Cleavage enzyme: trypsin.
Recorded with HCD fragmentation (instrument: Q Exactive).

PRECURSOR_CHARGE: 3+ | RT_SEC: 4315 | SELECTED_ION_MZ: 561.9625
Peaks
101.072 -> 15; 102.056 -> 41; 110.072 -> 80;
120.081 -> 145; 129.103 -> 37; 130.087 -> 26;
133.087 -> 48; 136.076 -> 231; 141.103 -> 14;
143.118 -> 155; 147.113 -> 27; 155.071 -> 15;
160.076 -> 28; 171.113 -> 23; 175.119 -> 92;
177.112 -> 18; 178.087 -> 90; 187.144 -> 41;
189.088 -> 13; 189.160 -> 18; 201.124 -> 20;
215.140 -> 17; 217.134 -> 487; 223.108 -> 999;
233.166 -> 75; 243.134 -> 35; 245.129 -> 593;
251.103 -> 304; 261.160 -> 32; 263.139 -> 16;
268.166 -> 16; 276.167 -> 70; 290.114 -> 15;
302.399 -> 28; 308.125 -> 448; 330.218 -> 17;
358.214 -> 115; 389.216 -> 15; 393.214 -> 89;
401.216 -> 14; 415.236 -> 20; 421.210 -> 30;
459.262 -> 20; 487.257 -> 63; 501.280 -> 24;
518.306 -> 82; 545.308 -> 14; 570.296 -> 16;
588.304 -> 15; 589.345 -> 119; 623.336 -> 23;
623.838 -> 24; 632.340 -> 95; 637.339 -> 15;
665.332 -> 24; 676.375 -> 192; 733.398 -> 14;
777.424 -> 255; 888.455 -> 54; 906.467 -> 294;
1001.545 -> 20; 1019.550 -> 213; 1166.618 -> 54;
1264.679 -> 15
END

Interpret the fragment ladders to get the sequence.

The precursor's neutral mass is 1682.866 Da, given m/z 561.9625 and charge 3+.

y series | from C-terminus | start H2O + H+ (19.018):
y1 175.119: +156.101 = R
y2 276.167: +101.048 = T
y 518.306: +242.139 = a gap (could be E + L/I, or K + N, in either order)
y 589.345: +71.039 = A
y 676.375: +87.030 = S
y 777.424: +101.049 = T
y 906.467: +129.043 = E
y 1019.550: +113.083 = L/I
y 1166.618: +147.068 = F
MH+ - last y ion: 517.25 = an open gap

With a proton (1.007) as the starting point, the b ladder from the N-terminus reads:
b2 251.103: +250.096 = a gap (could be S + Y, in either order)
b3 308.125: +57.022 = G
b4 421.210: +113.085 = L/I
b6 665.332: +244.122 = a gap (could be F + P, or L/I + M, in either order)

The complement of y 1166.618 lies 97.05 from b 421.210: P

That gives <250.096>GLPFLETSA<242.139>TR; these steps do not settle the rest. L = Leu or Ile.

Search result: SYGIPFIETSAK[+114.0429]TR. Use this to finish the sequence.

- SY: calculated 250.095, observed 250.096
- K[+114.0429]: calculated 242.138, observed 242.139
Its calculated mass is 1682.863 Da, and the precursor gives 1682.866.

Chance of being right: 0.99
Explained peaks: 175.12 (y1), 276.17 (y2), 518.31 (y3), 589.35 (y4), 676.38 (y5), 777.42 (y6), 389.22 (y6++), 906.47 (y7), 1019.55 (y8), 1166.62 (y9), 632.34 (y10++), 251.10 (b2), 308.13 (b3), 421.21 (b4), 665.33 (b6), 501.28 (y3-NH3), 888.46 (y7-H2O), 1001.55 (y8-H2O), 623.34 (y10-H2O++), 290.11 (b3-H2O), 223.11 (a2), 393.21 (a4), 637.34 (a6), 143.12 (int GI-CO), 171.11 (int GI), 189.09 (int TS), 215.14 (int IE-CO), 217.13 (int PF-CO), 233.17 (int FI-CO), 243.13 (int IE), 245.13 (int PF), 261.16 (int FI), 268.17 (int GIP), 358.21 (int IPF), 401.22 (int SAK[+114.0429]), 415.24 (int GIPF), 487.26 (int PFIE), 588.30 (int PFIET), 102.06 (imm(E)), 120.08 (imm(F)), 136.08 (imm(Y)), 623.84 (y10-H2O++ iso1)